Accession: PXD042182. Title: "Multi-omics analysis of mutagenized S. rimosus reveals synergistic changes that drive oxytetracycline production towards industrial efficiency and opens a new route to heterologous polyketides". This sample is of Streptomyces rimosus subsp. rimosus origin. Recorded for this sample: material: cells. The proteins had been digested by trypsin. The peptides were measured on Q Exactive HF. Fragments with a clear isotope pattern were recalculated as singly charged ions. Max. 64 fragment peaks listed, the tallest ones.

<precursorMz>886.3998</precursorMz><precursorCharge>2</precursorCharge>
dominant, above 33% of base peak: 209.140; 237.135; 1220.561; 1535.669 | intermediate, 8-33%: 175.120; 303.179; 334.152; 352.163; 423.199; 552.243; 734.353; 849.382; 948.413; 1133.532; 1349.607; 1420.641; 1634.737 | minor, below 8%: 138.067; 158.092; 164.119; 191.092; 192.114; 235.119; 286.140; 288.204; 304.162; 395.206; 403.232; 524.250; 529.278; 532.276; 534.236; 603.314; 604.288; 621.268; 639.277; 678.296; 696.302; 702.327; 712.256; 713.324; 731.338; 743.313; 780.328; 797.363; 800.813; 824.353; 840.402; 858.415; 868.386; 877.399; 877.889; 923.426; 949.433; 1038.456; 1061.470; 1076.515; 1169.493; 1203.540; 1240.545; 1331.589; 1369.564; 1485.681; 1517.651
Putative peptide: HVDAESGQVDMAEVER (99%)
Matched intensity: 86%; Measured neutral mass: 1770.785 Da; Cleavage: one end was not made by the enzyme; Order not shown by the fragments: none
Ion assignments:
y1: 175.120
y2: 304.162
y3: 403.232
y4: 532.276
y5: 603.314
y6: 734.353
y7: 849.382
y9: 1076.515
y10: 1133.532
y11: 1220.561
y12: 1349.607
y13: 1420.641
y14: 1535.669
y15: 1634.737
b2: 237.135
b3: 352.163
b4: 423.199
b5: 552.243
b6: 639.277
b7: 696.302
b8: 824.353
b9: 923.426
b10: 1038.456
b11: 1169.493
b13: 1369.564
y1-NH3: 158.092
y11-NH3: 1203.540
y12-H2O: 1331.589
y14-H2O: 1517.651
b3-H2O: 334.152
b5-H2O: 534.236
b6-H2O: 621.268
a2: 209.140
a4: 395.206
a5: 524.250
p-H2O^2+: 877.399
p-NH3^2+: 877.889
internal VDA: 286.140